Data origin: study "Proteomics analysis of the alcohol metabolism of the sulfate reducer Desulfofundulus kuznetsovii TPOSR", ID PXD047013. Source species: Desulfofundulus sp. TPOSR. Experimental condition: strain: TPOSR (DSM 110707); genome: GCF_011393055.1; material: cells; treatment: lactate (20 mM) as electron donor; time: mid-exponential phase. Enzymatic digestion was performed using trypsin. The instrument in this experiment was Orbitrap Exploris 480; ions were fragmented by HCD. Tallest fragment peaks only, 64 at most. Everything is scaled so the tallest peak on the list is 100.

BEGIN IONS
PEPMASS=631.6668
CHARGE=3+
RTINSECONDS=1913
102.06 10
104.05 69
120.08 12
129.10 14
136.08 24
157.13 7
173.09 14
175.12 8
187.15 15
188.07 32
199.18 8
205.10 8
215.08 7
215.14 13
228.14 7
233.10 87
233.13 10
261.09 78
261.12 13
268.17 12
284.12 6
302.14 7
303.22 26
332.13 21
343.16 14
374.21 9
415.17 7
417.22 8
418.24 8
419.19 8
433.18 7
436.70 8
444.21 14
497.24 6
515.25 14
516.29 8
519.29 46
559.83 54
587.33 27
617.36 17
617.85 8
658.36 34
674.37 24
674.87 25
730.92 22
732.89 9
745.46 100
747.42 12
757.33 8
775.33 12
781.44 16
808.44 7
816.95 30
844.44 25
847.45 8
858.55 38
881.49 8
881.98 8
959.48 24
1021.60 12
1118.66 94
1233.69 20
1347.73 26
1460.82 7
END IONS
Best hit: no peptide assigned